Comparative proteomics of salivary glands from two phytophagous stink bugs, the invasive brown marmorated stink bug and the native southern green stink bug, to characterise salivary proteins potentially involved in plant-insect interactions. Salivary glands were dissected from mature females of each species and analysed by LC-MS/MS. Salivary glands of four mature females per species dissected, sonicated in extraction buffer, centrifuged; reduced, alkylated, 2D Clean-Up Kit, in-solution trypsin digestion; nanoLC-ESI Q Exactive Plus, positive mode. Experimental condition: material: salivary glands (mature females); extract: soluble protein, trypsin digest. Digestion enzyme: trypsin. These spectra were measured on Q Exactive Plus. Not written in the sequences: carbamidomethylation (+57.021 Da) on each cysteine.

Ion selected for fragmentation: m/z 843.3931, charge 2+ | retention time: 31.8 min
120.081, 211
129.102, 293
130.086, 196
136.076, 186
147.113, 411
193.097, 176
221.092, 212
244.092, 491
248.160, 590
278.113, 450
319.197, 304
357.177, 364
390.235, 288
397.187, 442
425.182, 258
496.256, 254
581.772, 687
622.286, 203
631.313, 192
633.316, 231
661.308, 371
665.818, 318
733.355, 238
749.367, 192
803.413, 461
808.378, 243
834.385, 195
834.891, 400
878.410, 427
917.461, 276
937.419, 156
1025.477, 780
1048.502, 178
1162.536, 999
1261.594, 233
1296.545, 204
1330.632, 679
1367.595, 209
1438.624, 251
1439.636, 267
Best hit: GYGFVHFETEEAATK
Conf.: confident
Monoisotopic mass: 1684.7733 Da; Error: -1.0 ppm; Intensity explained: 72%; Backbone bonds with an ion: 11 of 14; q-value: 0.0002; Neutral mass: 1684.772 Da; Order not shown by the fragments: G1-Y2, T9-E11
Fragment assignments:
120.081, 211 = Imm-F
129.102, 293 = y1-H2O
130.086, 196 = y1-NH3
136.076, 186 = Imm-Y
147.113, 411 = y1
193.097, 176 = a2
221.092, 212 = b2
244.092, 491 = ?
248.160, 590 = y2
278.113, 450 = b3
319.197, 304 = y3
357.177, 364 = ?
390.235, 288 = y4
397.187, 442 = a4
425.182, 258 = b4
496.256, 254 = ?
581.772, 687 = y10 2+
622.286, 203 = ?
631.313, 192 = ?
633.316, 231 = a6
661.308, 371 = b6
665.818, 318 = ?
733.355, 238 = y13 2+
749.367, 192 = y7
803.413, 461 = ?
808.378, 243 = b7
834.385, 195 = prec-H2O 2+
834.891, 400 = ?
878.410, 427 = y8
917.461, 276 = ?
937.419, 156 = b8
1025.477, 780 = y9
1048.502, 178 = ?
1162.536, 999 = y10
1261.594, 233 = y11
1296.545, 204 = b11
1330.632, 679 = ?
1367.595, 209 = b12
1438.624, 251 = b13
1439.636, 267 = b13 isotope